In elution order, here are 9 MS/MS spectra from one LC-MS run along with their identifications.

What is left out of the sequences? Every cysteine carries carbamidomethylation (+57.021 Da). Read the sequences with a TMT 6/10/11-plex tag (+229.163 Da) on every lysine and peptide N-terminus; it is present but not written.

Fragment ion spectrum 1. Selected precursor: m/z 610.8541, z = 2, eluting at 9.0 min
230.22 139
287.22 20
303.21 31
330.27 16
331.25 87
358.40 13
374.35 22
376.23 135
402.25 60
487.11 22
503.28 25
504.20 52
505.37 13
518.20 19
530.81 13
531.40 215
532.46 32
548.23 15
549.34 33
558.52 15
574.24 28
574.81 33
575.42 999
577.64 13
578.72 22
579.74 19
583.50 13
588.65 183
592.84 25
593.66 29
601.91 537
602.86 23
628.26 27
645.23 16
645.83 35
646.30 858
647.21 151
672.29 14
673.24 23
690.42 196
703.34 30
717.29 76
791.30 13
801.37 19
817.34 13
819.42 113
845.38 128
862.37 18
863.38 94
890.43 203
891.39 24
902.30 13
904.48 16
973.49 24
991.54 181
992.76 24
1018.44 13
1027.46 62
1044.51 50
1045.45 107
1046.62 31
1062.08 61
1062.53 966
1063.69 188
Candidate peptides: {"TAEDAQK": "near certain, 99%"}
Mass error: +10.0 ppm
Bond coverage: 6 of 6
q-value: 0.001
Assignments:
303.21: a1+
331.25: b1+
374.35: a2+
376.23: y1+
402.25: b2+
503.28: a3+
504.20: y2+
505.37: y2+ iso1
531.40: b3+
532.46: b3+ iso1
575.42: y3+
601.91: prec-H2O++
628.26: b4-H2O+
646.30: b4+
647.21: b4+ iso1
690.42: y4+
717.29: b5+
819.42: y5+
845.38: b6+
890.43: y6+
891.39: y6+ iso1

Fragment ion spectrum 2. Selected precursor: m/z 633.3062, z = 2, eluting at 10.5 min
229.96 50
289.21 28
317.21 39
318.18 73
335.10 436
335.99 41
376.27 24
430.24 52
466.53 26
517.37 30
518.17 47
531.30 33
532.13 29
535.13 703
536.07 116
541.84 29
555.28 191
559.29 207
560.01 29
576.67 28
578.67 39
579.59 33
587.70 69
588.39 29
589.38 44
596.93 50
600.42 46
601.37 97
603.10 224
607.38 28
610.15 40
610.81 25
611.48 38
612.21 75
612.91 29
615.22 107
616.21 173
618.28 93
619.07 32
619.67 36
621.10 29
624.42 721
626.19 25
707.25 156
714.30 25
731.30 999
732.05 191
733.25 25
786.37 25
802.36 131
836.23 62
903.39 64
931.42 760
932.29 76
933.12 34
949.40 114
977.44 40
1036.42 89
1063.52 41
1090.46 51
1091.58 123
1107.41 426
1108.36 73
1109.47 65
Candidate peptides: {"SLEGDAECR": "near certain, 99%"}
Mass error: +4.6 ppm
Bond coverage: 8 of 8
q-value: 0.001
Assignments:
289.21: a1+
317.21: b1+
318.18: y2-NH3+
335.10: y2+
430.24: b2+
518.17: y4-NH3+
531.30: a3+
535.13: y4+
536.07: y4+ iso1
559.29: b3+
616.21: b4+
624.42: prec-H2O++
707.25: y6+
731.30: b5+
802.36: b6+
836.23: y7+
903.39: a7+
931.42: b7+
949.40: y8+
1091.58: b8+

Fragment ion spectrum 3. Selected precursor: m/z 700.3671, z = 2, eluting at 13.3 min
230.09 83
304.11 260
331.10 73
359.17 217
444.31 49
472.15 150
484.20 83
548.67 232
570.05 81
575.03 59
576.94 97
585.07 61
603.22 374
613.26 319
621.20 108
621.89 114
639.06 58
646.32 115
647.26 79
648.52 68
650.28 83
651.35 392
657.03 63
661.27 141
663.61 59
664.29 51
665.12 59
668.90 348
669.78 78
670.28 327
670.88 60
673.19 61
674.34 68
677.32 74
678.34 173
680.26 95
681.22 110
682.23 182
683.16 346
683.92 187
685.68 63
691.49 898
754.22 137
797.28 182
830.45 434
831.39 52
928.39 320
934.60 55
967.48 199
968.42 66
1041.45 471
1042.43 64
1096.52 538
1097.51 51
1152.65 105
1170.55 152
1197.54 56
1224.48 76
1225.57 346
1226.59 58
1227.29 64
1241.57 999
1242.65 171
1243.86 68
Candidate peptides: {"ELMVQHEER": "near certain, 99%"}
Mass error: +4.9 ppm
Bond coverage: 7 of 8
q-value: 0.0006
Assignments:
304.11: y2+
331.10: a1+
359.17: b1+
444.31: a2+
472.15: b2+
484.20: b6++
603.22: b3+
613.26: b8++
674.34: a4+
680.26: y5-H2O+
681.22: y5-NH3+
691.49: prec-H2O++
797.28: y6+
830.45: b5+
831.39: b5+ iso1
928.39: y7+
967.48: b6+
968.42: b6+ iso1
1041.45: y8+
1042.43: y8+ iso1
1096.52: b7+
1097.51: b7+ iso1
1197.54: a8+
1225.57: b8+
1226.59: b8+ iso1

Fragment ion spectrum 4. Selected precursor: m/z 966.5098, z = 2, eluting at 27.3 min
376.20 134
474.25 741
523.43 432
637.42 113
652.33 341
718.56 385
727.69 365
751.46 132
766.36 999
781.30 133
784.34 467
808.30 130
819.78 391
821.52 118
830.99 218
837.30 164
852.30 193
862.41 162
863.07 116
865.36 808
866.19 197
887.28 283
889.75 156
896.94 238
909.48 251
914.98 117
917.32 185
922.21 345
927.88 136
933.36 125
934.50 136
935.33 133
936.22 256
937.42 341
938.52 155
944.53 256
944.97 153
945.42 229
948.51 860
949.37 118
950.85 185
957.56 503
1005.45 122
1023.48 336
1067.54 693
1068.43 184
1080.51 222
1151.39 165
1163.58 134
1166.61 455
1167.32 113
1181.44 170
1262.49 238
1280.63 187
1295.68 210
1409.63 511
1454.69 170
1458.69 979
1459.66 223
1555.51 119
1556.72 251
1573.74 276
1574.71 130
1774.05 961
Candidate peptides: {"EDYEVTGGTVEFK": "near certain, 99%"}
Mass error: +6.2 ppm
Bond coverage: 11 of 12
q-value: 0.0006
Assignments:
376.20: y1+
474.25: b2+
523.43: y2+
652.33: y3+
751.46: y4+
766.36: b4+
837.30: a5+
865.36: b5+
866.19: b5+ iso1
909.48: y6+
948.51: b6-H2O+ or y7-H2O+
957.56: prec-H2O++
1005.45: b7-H2O+
1023.48: b7+
1067.54: y8+
1068.43: y8+ iso1
1080.51: b8+
1163.58: b9-H2O+
1166.61: y9+
1181.44: b9+
1262.49: b10-H2O+
1280.63: b10+
1295.68: y10+
1409.63: b11+
1458.69: y11+
1459.66: y11+ iso1
1556.72: b12+
1573.74: y12+
1574.71: y12+ iso1

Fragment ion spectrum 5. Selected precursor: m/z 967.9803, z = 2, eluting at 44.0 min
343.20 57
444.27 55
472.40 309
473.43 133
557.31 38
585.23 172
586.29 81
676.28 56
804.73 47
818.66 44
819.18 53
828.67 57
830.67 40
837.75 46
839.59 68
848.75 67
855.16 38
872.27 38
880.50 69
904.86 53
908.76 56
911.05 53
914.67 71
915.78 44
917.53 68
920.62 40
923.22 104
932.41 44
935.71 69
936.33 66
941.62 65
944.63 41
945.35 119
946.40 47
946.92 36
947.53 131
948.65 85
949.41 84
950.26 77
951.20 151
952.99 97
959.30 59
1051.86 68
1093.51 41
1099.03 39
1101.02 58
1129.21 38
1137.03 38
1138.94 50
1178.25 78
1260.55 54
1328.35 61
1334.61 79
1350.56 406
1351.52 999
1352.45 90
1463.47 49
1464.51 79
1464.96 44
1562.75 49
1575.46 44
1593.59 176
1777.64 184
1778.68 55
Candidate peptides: {"IEIPGCSLCMGNQAR": "very likely, 90%"}
Mass error: +4.4 ppm
Bond coverage: 4 of 14
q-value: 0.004
Assignments:
343.20: b1+
444.27: a2+
472.40: b2+
473.43: b2+ iso1
557.31: a3+
585.23: b3+
586.29: b3+ iso1
676.28: y6+
932.41: y8-NH3+
1350.56: y12+

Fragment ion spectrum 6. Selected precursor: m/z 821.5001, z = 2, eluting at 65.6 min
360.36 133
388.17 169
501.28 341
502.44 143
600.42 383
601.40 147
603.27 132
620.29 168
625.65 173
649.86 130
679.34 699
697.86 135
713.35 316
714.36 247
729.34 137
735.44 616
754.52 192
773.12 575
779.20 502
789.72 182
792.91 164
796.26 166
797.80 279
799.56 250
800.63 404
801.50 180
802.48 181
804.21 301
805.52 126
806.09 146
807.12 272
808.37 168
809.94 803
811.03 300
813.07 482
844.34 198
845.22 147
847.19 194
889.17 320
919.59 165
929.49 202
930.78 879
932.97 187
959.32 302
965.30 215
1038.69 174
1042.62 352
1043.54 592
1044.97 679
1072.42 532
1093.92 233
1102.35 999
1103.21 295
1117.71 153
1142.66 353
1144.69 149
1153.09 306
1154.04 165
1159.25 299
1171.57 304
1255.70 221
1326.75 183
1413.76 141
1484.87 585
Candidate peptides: {"SALVIQTLANGAVR": "very likely, 90%"}
Mass error: +4.9 ppm
Bond coverage: 4 of 13
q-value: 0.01
Assignments:
360.36: a2+
388.17: b2+
501.28: b3+
502.44: b3+ iso1
600.42: b4+
601.40: b4+ iso1
713.35: b5+
929.49: y9+
1038.69: b8-NH3+
1042.62: y10+

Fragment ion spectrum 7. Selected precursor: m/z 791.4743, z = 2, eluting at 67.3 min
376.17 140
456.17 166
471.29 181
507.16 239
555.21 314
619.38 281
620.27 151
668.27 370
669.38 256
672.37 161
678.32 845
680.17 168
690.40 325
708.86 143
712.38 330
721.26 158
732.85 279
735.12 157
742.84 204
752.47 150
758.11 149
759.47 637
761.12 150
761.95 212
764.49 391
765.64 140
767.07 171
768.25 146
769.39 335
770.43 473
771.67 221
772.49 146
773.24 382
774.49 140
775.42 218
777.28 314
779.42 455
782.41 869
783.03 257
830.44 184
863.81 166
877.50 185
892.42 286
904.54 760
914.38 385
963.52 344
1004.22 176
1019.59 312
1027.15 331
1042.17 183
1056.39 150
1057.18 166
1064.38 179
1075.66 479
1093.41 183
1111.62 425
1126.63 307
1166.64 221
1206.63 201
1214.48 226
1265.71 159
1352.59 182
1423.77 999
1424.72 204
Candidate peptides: {"SVFDTLATAAK": "near certain, 99%"}
Mass error: +10.2 ppm
Bond coverage: 8 of 10
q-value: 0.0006
Assignments:
376.17: y1+
619.38: y4+
620.27: y4+ iso1
672.37: y5-H2O+
678.32: b4+
690.40: y5+
779.42: b5+
782.41: prec-H2O++
892.42: b6+
904.54: y7+
963.52: b7+
1019.59: y8+
1166.64: y9+
1206.63: b10+
1265.71: y10+

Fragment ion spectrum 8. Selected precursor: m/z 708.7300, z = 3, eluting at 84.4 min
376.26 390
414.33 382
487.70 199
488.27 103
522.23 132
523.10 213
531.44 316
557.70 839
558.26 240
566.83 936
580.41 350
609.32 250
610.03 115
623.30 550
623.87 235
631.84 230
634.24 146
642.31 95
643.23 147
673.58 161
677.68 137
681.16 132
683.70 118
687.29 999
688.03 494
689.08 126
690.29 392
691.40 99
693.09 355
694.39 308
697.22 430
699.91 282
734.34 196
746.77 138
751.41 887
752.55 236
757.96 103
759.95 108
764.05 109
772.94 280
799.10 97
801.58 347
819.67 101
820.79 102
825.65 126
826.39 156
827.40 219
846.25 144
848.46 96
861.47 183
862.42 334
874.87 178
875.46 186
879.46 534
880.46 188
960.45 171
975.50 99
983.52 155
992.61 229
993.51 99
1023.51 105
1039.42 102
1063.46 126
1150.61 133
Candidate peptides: {"DVFVHFSAIQGNGFK": "near certain, 99%"}
Mass error: +5.3 ppm
Bond coverage: 11 of 14
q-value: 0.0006
Assignments:
376.26: y1+
414.33: b5++
522.23: b7-H2O++
531.44: b7++
566.83: b8++
580.41: y3+
623.30: b9++
687.29: b10++
690.29: b4+
691.40: b4+ iso1
694.39: y4+
734.34: y5-NH3+
751.41: y5+
752.55: y5+ iso1
764.05: b12-H2O++
772.94: b12++
801.58: b13++
827.40: b5+
861.47: y6-H2O+
862.42: y6-NH3+
874.87: b14++
879.46: y6+
880.46: y6+ iso1
975.50: y7-NH3+
992.61: y7+
993.51: y7+ iso1
1150.61: y9+

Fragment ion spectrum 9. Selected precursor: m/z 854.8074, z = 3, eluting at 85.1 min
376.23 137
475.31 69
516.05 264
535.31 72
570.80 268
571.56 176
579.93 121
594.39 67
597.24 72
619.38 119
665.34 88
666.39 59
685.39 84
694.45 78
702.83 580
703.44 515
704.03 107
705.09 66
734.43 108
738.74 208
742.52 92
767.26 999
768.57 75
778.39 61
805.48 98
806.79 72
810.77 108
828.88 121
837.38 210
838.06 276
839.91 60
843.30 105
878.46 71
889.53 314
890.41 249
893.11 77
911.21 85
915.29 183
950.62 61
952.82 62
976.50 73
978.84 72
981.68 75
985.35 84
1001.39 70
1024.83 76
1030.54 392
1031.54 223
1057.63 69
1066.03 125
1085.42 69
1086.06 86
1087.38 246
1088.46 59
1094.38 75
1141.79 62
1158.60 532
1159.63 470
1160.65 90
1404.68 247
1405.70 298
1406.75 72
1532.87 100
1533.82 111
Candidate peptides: {"ALLSQFPTAPNYPQADGSVK": "near certain, 99%"}
Mass error: +4.2 ppm
Bond coverage: 11 of 19
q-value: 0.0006
Assignments:
376.23: y1+
475.31: y2+
579.93: b9++
597.24: y9++
619.38: y4+
685.39: b11++
702.83: y11++
734.43: y5+
738.74: y12++
742.52: b5+
767.26: b12++
805.48: y6+
828.88: y14-NH3++ or y14-H2O++
837.38: y14++
889.53: b6+
911.21: y15++
915.29: b15++
1030.54: y8+
1031.54: y8+ iso1
1066.03: y18-H2O++
1158.60: b9+
1159.63: b9+ iso1
1404.68: y11+
1532.87: b12+
1533.82: b12+ iso1

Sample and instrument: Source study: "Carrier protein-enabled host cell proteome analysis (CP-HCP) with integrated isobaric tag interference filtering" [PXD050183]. Sample organism: Escherichia coli. The sample: strain: DH5-alpha; material: cell lysate digest; medium: LB broth. Proteins were cut into peptides with trypsin. Instrument: Orbitrap Fusion, CID. Fragments were measured at unit resolution, so match them within 0.5 m/z.